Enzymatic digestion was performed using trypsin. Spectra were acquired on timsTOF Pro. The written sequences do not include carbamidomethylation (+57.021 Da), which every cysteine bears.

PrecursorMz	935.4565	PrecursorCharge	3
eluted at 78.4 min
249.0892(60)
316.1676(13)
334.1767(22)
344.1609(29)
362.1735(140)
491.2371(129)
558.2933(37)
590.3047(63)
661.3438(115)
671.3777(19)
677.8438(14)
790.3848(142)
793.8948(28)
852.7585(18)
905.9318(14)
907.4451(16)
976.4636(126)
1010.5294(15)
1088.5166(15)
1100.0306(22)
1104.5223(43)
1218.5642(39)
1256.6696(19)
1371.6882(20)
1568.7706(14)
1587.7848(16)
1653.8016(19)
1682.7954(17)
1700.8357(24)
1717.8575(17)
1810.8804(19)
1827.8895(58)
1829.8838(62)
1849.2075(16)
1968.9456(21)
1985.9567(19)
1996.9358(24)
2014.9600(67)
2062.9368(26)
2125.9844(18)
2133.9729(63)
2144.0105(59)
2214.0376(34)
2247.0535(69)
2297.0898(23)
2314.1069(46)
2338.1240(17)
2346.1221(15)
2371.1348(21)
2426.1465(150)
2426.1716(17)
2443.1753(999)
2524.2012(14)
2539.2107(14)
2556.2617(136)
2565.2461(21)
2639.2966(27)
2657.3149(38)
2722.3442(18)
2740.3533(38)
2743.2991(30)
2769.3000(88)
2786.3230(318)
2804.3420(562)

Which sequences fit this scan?
M(ox)TLPVIATHYLDNTNQWEAVGMQR (very strong)

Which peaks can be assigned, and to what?
y21 = 2443.1753, precursor = 2804.3420, y21-NH3 = 2426.1465, y7 = 790.3848, b3 = 362.1735, y22 = 2556.2617, y4 = 491.2371, y8 = 976.4636, y6 = 661.3438, y19 = 2247.0535, b17 = 2014.9600, y18 = 2133.9729, y5 = 590.3047, b2 = 249.0892, b18 = 2144.0105, b20 = 2314.1069, y9 = 1104.5223, y10 = 1218.5642, y23 = 2657.3149, b5 = 558.2933, b3-H2O = 344.1609, b14 2+ = 793.8948, y23-H2O = 2639.2966, y17 = 2062.9368, b17-H2O = 1996.9358, b15 = 1700.8357, b20-NH3 = 2297.0898, a3 = 334.1767, b21 = 2371.1348, b12 = 1371.6882, b11 = 1256.6696, b6 = 671.3777, b16-H2O = 1810.8804, y22 3+ = 852.7585, b18-H2O = 2125.9844, y20 = 2346.1221, b14-H2O = 1568.7706, y22-NH3 = 2539.2107